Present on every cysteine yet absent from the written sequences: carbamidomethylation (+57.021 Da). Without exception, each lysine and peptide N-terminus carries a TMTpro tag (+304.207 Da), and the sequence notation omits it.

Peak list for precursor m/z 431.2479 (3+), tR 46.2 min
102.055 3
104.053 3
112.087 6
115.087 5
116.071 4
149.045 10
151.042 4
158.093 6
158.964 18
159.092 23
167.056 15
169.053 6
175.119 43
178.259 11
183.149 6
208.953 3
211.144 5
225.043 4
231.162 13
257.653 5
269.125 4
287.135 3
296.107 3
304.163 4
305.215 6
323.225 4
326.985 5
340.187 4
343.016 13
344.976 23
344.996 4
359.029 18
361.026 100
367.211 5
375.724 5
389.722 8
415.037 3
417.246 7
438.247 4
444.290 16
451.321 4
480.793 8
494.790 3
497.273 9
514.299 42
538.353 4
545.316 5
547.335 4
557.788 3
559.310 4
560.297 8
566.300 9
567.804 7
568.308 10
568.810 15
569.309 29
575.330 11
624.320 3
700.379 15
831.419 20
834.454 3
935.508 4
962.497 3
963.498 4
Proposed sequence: RMWPLER
P(correct): 99%
Matched intensity: 37%
Bond coverage: 6 of 6
Order taken from the database: none
Annotated peaks:
175.119	y1 +R
304.163	y2 +E
417.246	y3 +L
514.299	y4 +P
257.653	y4^2
700.379	y5 +W
831.419	y6 +M
231.162	b1^2 +R
389.722	b3^2 +MW
438.247	b4^2 +P
494.790	b5^2 +L
559.310	b6^2 +E
158.093	y1-NH3
287.135	y2-NH3
497.273	y4-NH3
575.330	b2-NH3
340.187	PLE internal
102.055	imm(E)
104.053	imm(M)
112.087	imm(R-NH3)
159.092	imm(W)
305.215	intact tag

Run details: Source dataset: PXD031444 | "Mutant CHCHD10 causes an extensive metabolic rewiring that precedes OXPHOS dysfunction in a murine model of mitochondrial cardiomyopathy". The sample comes from Mus musculus. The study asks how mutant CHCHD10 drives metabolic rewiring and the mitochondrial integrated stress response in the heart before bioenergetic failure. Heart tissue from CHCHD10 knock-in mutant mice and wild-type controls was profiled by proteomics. Recorded for this sample: material: heart. Proteins were subjected to digestion with trypsin. The fragmentation method was HCD, and the measurements were made on Orbitrap Fusion Lumos.